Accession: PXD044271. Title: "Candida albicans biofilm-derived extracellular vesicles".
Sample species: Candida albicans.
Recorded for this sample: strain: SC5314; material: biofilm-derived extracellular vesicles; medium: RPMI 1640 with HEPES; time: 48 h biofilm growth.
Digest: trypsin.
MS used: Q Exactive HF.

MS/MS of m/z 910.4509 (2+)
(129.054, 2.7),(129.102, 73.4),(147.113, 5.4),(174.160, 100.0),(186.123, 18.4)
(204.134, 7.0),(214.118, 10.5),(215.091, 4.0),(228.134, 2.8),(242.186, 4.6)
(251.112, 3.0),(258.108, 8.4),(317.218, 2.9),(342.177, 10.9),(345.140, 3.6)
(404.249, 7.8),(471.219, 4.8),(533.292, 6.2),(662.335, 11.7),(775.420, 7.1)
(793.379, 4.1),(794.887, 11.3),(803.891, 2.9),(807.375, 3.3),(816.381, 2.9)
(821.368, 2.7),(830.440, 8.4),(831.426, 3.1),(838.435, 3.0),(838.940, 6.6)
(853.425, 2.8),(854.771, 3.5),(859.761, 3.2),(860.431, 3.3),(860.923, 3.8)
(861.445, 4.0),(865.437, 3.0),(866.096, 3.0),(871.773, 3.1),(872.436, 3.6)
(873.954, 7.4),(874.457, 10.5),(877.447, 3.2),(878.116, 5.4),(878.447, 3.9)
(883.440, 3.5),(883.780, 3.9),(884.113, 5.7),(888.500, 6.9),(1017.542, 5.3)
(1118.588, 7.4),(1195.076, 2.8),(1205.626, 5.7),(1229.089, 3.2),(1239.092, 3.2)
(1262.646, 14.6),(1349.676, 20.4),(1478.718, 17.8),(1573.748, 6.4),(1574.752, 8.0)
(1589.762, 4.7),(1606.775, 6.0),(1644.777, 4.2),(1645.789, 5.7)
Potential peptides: {"NVQESGSTELIEESIGK": "99%"}
Calculated monoisotopic mass: 1818.8847 Da; Intensity explained: 51%; Bonds covered: 16 of 16; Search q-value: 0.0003; Source protein: glycine--tRNA ligase (GRS1, Q5A2A5); Observed mass: 1818.887 Da; Order not fixed by the main ion series: none
Assignments: y1-H2O 129.102, y1 147.113, a2 186.123, y2 204.134, b2 214.118, y3 317.218, b3 342.177, internal-QES 345.140, y4 404.249, b4 471.219, y5 533.292, y6 662.335, y7 775.420, y15-H2O^2+ 794.887, y15^2+ 803.891, y16^2+ 853.425, y8 888.500, y9 1017.542, y10 1118.588, y11 1205.626, y12 1262.646, y13 1349.676, y14 1478.718, y15-NH3 1589.762, y15 1606.775